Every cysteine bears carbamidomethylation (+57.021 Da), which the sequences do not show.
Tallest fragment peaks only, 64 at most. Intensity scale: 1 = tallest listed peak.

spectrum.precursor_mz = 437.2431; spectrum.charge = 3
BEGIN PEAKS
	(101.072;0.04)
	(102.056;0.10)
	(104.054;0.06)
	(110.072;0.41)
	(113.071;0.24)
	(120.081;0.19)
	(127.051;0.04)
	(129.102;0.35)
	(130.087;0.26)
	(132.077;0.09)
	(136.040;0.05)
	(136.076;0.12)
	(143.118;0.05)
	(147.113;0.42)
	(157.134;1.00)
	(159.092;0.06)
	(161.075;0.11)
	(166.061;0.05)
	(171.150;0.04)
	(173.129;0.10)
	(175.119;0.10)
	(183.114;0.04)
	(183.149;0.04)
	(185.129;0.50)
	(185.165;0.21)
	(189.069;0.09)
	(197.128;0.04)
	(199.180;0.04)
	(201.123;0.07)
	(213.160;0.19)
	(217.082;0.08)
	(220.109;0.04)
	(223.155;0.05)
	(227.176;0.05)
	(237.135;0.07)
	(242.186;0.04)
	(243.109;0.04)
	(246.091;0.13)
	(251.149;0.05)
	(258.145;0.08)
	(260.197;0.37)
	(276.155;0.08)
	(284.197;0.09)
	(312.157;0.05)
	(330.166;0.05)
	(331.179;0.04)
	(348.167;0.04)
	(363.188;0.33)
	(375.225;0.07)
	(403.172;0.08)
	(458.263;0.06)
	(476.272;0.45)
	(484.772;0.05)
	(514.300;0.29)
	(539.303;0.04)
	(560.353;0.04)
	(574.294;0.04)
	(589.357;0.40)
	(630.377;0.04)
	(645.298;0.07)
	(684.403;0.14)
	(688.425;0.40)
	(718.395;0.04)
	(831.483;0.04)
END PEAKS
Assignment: NQVHIEITDLK, 0.99
Modifications: none
Formula: C57H96N16O19
Theoretical neutral mass: 1308.7038 Da
Explained intensity: 36%
Identified fragments: 476.272 y4, 147.113 y1, 110.072 immonium H, 589.357 y5, 260.197 y2, 129.102 y1-H2O, 130.087 y1-NH3, 102.056 immonium E, 375.225 y3, 458.263 y4-H2O, 312.157 internal-ITD-H2O, 484.772 y8^2, 330.166 internal-ITD, 718.395 y6, 243.109 b2, 831.483 y7, 242.186 y2-H2O, 101.072 immonium Q

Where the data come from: Enzyme used for proteolysis: trypsin. The technique used to fragment the peptides was HCD.